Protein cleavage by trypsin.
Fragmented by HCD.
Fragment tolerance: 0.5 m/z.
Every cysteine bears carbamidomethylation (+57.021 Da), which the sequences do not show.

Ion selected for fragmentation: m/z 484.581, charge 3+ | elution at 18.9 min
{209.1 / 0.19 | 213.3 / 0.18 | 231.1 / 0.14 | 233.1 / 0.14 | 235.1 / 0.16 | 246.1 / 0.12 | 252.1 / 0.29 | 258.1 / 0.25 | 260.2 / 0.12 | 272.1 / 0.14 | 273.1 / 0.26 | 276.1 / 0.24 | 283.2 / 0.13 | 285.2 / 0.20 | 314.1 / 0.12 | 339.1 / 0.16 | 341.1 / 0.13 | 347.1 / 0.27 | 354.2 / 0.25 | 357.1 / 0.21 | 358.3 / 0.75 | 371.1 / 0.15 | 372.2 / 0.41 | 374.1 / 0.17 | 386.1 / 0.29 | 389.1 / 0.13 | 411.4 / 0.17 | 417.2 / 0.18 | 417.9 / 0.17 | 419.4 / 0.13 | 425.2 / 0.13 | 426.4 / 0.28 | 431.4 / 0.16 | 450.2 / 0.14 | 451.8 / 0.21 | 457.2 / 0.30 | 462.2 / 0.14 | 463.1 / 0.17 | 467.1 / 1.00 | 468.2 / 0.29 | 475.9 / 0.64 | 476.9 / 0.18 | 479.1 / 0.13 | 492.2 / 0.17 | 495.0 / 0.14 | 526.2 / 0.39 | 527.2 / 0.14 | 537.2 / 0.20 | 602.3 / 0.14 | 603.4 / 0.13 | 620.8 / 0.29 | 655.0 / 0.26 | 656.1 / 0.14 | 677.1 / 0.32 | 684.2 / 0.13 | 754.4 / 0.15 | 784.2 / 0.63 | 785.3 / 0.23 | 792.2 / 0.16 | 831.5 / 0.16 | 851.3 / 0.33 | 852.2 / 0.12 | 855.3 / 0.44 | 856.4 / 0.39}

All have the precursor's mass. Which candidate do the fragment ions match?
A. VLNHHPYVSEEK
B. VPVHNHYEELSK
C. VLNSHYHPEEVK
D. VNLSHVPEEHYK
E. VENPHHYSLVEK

Option A. Count the b and y ions that match: 11 for A, 4 for B, 8 for C, 3 for D and 2 for E.

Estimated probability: 99%
Peak labels:
m/z 213.3: b2
m/z 276.1: y2
m/z 426.4: y7++
m/z 431.4: b7++
m/z 492.2: y4
m/z 495.0: y8++
m/z 677.1: y11++
m/z 754.4: y6
m/z 851.3: y7
m/z 852.2: y7 13C